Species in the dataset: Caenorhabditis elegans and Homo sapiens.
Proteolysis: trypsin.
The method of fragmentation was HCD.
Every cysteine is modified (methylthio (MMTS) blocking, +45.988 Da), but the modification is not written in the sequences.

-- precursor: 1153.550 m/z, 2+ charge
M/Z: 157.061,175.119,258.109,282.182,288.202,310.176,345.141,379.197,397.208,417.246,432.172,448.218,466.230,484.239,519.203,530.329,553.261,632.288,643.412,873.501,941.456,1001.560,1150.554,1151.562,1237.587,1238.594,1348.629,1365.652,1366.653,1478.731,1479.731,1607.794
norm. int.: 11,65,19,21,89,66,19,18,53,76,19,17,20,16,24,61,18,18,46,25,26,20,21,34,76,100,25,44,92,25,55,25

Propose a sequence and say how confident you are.
[-17.0265]-QVVSSSEQLQSCQTEIIELR (confidence 0.99)

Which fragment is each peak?
y10+ iso1 at 1238.59, y2+ at 288.20, y10+ at 1237.59, y3+ at 417.25, b3+ at 310.18, y1+ at 175.12, y4+ at 530.33, b4+ at 397.21, y5+ at 643.41, y11+ at 1365.65, b9+ at 941.46, y11-NH3+ at 1348.63, y12+ at 1478.73, y7+ at 873.50, a3+ at 282.18, y9+ at 1150.55, b5-H2O+ at 466.23, y8+ at 1001.56, int. SEQ at 345.14, int. SSEQ at 432.17, int. EQ at 258.11, b4-H2O+ at 379.20, b6-H2O+ at 553.26, b5+ at 484.24